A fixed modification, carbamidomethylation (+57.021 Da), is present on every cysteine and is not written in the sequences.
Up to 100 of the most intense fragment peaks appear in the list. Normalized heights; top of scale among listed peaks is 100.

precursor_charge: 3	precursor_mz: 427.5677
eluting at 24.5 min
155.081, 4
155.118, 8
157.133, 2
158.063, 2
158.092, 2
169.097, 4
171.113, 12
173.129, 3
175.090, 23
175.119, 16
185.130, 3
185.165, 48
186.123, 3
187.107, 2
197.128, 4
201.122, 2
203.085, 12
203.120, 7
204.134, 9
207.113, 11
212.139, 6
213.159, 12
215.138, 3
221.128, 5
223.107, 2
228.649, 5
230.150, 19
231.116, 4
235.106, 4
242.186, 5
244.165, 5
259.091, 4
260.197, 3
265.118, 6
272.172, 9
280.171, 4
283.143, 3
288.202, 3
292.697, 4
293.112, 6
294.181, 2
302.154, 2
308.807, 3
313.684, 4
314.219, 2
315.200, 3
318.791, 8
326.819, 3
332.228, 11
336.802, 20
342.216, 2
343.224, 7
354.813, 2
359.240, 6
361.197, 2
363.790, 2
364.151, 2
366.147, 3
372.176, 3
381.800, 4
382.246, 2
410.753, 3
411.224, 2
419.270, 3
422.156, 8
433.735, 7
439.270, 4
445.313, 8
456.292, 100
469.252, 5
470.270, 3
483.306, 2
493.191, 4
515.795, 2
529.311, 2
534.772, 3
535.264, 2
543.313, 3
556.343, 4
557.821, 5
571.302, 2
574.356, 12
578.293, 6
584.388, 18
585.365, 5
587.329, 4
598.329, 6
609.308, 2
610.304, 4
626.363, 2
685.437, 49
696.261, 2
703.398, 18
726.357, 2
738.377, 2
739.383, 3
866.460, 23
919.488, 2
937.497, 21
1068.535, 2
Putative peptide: LMVAYEELKGK
Chance of being right: 0.70
Other candidates: LVMAYEELKGK, 0.30
The peaks leave doubt about the order of one residue pair.
Precursor neutral mass: 1279.681 Da
Assignments, assuming the first: 204.134 y2, 332.228 y3, 445.313 y4, 574.356 y5, 703.398 y6, 866.460 y7, 433.735 y7++, 937.497 y8, 469.252 y8++, 186.123 y2-H2O, 187.107 y2-NH3, 314.219 y3-H2O, 315.200 y3-NH3, 556.343 y5-H2O, 919.488 y8-H2O

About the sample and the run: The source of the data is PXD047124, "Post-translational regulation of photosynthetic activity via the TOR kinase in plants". Material from Nicotiana benthamiana was analysed. Experimental condition: material: leaf; treatment: AZD-8055 (TOR inhibitor); dose: 10 µM. Digestion of the proteins employed trypsin. For these measurements the instrument was Q Exactive and fragmentation was done by HCD.